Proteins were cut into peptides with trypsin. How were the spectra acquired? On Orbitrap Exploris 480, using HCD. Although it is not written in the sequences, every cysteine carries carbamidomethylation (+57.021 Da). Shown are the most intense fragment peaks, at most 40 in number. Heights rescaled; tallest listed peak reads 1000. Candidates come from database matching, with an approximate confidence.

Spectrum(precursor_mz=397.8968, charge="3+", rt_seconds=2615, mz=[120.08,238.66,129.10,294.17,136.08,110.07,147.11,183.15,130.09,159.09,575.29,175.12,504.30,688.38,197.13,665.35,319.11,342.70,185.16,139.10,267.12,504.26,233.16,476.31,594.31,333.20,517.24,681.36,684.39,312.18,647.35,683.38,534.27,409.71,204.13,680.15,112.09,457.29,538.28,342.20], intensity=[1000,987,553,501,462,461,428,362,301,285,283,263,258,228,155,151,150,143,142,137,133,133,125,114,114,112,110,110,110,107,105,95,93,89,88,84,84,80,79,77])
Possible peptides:
1. RHPIIAGNWK | confident
PTMs: none
Monoisotopic mass: 1190.6673 Da
Explained intensity: 40%
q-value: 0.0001
Measured neutral mass: 1190.669 Da
Residues whose order the peaks leave open: R1-H2, P3-I4, G7-N8
Assignments: 110.07 -> imm H; 112.09 -> imm R-NH3; 129.10 -> y1-H2O; 130.09 -> y1-NH3; 147.11 -> y1; 159.09 -> imm W; 294.17 -> b2; 333.20 -> y2; 476.31 -> a4; 504.26 -> y4; 504.30 -> b4; 575.29 -> y5; 688.38 -> y6